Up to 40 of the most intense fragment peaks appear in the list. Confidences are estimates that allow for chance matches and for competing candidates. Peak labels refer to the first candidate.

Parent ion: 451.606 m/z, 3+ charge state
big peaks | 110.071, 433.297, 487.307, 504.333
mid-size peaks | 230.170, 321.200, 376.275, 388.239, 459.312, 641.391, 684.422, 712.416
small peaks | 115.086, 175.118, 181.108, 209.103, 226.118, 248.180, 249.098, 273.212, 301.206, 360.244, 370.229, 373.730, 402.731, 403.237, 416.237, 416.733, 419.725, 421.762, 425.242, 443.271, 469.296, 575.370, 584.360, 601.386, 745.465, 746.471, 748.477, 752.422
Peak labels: 376.28 [y1 +K[+229.1629]]; 433.30 [y2 +G]; 504.33 [y3 +A]; 641.39 [y4 +H]; 321.20 [y4++]; 301.21 [b1 +[+229.1629]-A]; 388.24 [b2 +S]; 487.31 [b3 +V]; 584.36 [b4 +P]; 712.42 [b5 +Q]; 425.24 [b6++ +H]; 752.42 [y5-NH3]; 370.23 [b2-H2O]; 469.30 [b3-H2O]; 416.24 [b6-H2O++]; 416.73 [b6-NH3++]; 273.21 [a1]; 360.24 [a2]; 459.31 [a3]; 684.42 [a5]; 181.11 [HA-CO internal]; 209.10 [HA internal]; 226.12 [PQ internal]; 110.07 [imm. H]; 230.17 [cleaved tag]
ID: [+229.1629]-ASVPQHAGK[+229.1629] 0.99
Mods: a TMT 6/10/11-plex tag on the N-terminus and a TMT 6/10/11-plex tag on K9
Formula: C54[13C]8H103N15[15N]2O16
Matched intensity: 89%
Bonds covered: 8 of 8
Protein match: Nucleolar and coiled-body phosphoprotein 1 (Nolc1, E9Q5C9)
Species: Mus musculus

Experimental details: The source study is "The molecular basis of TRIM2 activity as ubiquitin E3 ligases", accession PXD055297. Organisms in this study: Homo sapiens and Mus musculus. The sample: method: TMT isobaric labelling, high pH reversed-phase fractionation, nanoLC-MS/MS DDA; fraction: fraction 11. Protein cleavage by trypsin. Fragmentation = HCD.